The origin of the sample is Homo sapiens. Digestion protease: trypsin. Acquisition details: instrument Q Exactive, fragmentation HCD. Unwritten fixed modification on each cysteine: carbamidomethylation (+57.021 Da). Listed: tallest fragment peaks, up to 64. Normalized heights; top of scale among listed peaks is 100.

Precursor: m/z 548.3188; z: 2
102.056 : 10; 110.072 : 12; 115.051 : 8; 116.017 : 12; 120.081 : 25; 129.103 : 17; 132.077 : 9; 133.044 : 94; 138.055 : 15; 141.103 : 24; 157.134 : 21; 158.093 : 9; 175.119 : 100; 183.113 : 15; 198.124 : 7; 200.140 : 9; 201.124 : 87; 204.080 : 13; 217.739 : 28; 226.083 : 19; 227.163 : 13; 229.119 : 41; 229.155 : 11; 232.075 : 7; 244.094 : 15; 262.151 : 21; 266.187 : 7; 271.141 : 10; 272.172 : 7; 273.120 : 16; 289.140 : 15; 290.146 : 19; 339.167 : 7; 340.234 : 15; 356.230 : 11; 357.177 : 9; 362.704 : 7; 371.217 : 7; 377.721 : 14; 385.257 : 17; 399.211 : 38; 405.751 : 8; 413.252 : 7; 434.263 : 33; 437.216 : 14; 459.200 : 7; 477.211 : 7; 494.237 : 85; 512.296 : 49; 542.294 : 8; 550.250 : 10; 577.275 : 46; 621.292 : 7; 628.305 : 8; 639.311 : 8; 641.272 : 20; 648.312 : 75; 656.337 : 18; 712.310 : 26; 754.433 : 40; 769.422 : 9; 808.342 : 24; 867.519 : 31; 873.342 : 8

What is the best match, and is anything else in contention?
DILK(gg)IHSR [0.90] / DILK(gg)LHSR [0.10]

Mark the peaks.
110.07 is imm H, 158.09 is y1-NH3, 175.12 is y1, 201.12 is a2, 229.12 is b2, 262.15 is y2, 377.72 is y5++, 399.21 is y3, 434.26 is y6++, 512.30 is y4, 754.43 is y5, 867.52 is y6

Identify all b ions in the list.
b2.

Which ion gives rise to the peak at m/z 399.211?
The ion observed at m/z 399.211 is y3. It represents the last 3 residues (HSR), charge 1+.

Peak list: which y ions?
y1, y2, y3, y4, y5 and y6.

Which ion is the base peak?
The signal at m/z 175.119 is annotated y1: the last residue (R), charge 1+.